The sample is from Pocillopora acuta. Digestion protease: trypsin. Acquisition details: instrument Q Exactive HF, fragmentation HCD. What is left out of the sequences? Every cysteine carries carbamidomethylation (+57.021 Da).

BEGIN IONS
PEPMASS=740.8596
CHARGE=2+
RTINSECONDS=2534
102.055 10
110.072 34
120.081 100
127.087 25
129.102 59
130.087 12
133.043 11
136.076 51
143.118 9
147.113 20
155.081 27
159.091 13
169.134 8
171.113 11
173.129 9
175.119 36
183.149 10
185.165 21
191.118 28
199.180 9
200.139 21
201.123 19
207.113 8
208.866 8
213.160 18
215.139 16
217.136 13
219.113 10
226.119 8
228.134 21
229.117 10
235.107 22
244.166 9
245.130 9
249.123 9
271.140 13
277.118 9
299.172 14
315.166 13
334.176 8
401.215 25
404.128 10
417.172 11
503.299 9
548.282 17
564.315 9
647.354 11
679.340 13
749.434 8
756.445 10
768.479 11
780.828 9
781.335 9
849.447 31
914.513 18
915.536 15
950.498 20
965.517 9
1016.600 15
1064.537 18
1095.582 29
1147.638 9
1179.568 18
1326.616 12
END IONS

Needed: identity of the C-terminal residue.
That is arginine (R).

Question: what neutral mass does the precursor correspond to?
It comes to 1479.705 Da, via (m/z − 1.00728) × 2.

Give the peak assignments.
m/z 175.12: y1
m/z 564.32: y4
m/z 679.34: y5
m/z 849.45: y7
m/z 950.50: y8
m/z 1064.54: y9
m/z 1179.57: y10
m/z 155.08: b2
m/z 417.17: b4
m/z 127.09: a2
m/z 102.06: immonium E
m/z 120.08: immonium F

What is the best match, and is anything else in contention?
GPFDNTGIDEFLR (99%)

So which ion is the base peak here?
At m/z 120.081: immonium F, corresponding to the immonium ion of phenylalanine.

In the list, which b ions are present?
b2 and b4.